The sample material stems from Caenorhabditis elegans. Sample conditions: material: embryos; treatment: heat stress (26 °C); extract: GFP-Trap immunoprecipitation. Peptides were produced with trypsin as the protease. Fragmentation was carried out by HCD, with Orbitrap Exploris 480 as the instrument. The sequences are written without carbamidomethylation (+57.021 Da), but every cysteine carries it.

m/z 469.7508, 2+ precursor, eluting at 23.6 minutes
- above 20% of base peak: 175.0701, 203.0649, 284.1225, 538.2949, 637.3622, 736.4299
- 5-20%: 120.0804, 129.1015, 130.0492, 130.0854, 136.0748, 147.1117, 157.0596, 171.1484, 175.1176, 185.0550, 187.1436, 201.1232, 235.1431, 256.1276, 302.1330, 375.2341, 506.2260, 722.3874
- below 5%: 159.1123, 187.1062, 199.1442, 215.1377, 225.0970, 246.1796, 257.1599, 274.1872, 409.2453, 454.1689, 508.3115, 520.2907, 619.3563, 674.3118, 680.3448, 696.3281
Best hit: DSVVYTVR
P(correct): 0.99
Runners-up: none in contention
Chemical formula: C41H67N11O14 | Precursor mass error: +0.2 ppm | Bond coverage: 6 of 7 | Protein: Tripeptidyl-peptidase 2 (tpp-2, Q09541) | Organism: Caenorhabditis elegans
Fragment ions: {"immonium Y": 136.0748, "internal SV-CO": 159.1123, "internal VV-CO": 171.1484, "a2": 175.0701, "y1": 175.1176, "b2-H2O": 185.0550, "internal SV": 187.1062, "internal VV": 199.1442, "internal TV": 201.1232, "b2": 203.0649, "y2-NH3": 257.1599, "y2": 274.1872, "b3-H2O": 284.1225, "b3": 302.1330, "y3": 375.2341, "y4": 538.2949, "y5-H2O": 619.3563, "y5": 637.3622, "y6": 736.4299}